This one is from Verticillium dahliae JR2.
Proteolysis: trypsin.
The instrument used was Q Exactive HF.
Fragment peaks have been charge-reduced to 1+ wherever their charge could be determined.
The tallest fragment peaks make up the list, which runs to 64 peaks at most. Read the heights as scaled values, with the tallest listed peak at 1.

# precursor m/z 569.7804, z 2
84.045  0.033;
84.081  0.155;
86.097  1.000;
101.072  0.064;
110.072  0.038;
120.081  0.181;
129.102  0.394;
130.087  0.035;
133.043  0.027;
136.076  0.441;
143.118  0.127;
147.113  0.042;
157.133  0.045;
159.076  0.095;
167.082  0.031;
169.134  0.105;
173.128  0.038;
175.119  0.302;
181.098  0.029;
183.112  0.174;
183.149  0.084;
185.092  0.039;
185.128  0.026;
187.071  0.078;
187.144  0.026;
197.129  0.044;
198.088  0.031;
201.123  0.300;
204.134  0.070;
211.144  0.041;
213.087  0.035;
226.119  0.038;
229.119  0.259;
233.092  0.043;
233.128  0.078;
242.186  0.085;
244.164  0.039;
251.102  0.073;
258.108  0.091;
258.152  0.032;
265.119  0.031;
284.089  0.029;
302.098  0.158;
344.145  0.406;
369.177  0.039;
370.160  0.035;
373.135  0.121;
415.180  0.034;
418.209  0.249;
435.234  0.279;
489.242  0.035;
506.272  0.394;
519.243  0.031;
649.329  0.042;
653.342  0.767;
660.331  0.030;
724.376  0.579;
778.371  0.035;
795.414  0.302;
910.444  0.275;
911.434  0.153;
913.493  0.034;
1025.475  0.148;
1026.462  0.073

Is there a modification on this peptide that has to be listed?
No reportable modification.

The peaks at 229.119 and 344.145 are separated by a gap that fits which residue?
The interval measures 115.026 and matches aspartate (D), residue mass 115.027.

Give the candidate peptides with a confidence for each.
{"LDDAAFAPYR": 0.99}

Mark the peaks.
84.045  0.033 none;
84.081  0.155 none;
86.097  1.000 imm L/I;
101.072  0.064 none;
110.072  0.038 none;
120.081  0.181 imm F;
129.102  0.394 none;
130.087  0.035 none;
133.043  0.027 none;
136.076  0.441 imm Y;
143.118  0.127 none;
147.113  0.042 none;
157.133  0.045 none;
159.076  0.095 int. DA-CO;
167.082  0.031 none;
169.134  0.105 none;
173.128  0.038 none;
175.119  0.302 y1;
181.098  0.029 none;
183.112  0.174 none;
183.149  0.084 none;
185.092  0.039 none;
185.128  0.026 none;
187.071  0.078 int. DA;
187.144  0.026 none;
197.129  0.044 none;
198.088  0.031 none;
201.123  0.300 a2;
204.134  0.070 none;
211.144  0.041 none;
213.087  0.035 none;
226.119  0.038 none;
229.119  0.259 b2;
233.092  0.043 none;
233.128  0.078 none;
242.186  0.085 none;
244.164  0.039 none;
251.102  0.073 none;
258.108  0.091 int. DAA;
258.152  0.032 none;
265.119  0.031 none;
284.089  0.029 none;
302.098  0.158 int. DDA;
344.145  0.406 b3;
369.177  0.039 none;
370.160  0.035 none;
373.135  0.121 int. DDAA;
415.180  0.034 b4;
418.209  0.249 y3-NH3;
435.234  0.279 y3;
489.242  0.035 y4-NH3;
506.272  0.394 y4;
519.243  0.031 none;
649.329  0.042 none;
653.342  0.767 y5;
660.331  0.030 none;
724.376  0.579 y6;
778.371  0.035 none;
795.414  0.302 y7;
910.444  0.275 y8;
911.434  0.153 none;
913.493  0.034 none;
1025.475  0.148 y9;
1026.462  0.073 none

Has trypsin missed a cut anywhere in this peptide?
No missed sites.